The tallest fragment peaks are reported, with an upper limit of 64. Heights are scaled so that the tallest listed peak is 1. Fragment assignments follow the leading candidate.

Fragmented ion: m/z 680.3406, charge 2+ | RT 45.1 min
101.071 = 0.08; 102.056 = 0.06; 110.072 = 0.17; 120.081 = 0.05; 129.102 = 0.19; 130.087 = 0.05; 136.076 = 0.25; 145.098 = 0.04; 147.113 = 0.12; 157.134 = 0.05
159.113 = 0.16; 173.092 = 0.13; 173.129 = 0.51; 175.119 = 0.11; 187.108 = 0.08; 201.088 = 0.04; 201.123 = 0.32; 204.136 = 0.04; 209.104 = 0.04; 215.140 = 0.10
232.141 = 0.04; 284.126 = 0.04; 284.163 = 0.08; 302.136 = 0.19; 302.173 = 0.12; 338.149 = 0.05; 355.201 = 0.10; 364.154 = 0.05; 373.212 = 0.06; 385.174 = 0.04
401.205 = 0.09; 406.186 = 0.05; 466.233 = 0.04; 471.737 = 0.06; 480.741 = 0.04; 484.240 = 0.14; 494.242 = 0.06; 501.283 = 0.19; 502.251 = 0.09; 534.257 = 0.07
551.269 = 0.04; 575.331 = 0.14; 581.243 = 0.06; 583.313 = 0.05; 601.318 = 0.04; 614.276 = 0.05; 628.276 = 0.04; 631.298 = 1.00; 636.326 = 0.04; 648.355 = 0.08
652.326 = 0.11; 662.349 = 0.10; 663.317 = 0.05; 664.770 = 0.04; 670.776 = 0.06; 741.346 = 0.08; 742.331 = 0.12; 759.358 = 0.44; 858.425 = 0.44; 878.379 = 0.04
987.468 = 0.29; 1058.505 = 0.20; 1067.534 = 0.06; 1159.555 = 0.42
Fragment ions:
imm. Q	101.071
imm. E	102.056
TA-28 internal	145.098
TA internal	173.092
a2	173.129
y1	175.119
AE internal	201.088
b2	201.123
y2	232.141
TAE-18 internal	284.126
b3-18	284.163
TAE internal	302.136
b3	302.173
b4-18	355.201
b4	373.212
VTAE internal	401.205
y3	406.186
b5-18	484.240
y8^2	494.242
b5	502.251
b6-18	583.313
b6	601.318
y5-17	614.276
y5	631.298
y6-17	742.331
y6	759.358
y7	858.425
y8	987.468
y9	1058.505
y10	1159.555
Assignment: TVTAEVQPQC[Propionamide]GR
Certainty: 90%
Close rivals: none close
PTMs: propionamide on C10
Error: +4.0 ppm
Matched intensity: 66%
Bond coverage: 9 of 11
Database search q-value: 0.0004
Taxon: Homo sapiens
Precursor neutral mass: 1358.667 Da

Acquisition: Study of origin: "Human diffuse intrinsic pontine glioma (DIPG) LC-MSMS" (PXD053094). The sample was taken from Homo sapiens. The sample: material: anti-Flag immunoprecipitate from whole-cell lysate; extract: Flag affinity pull-down, SDS-PAGE gel bands. Digest: trypsin. The spectra come from Q Exactive HF, and fragmentation was by HCD.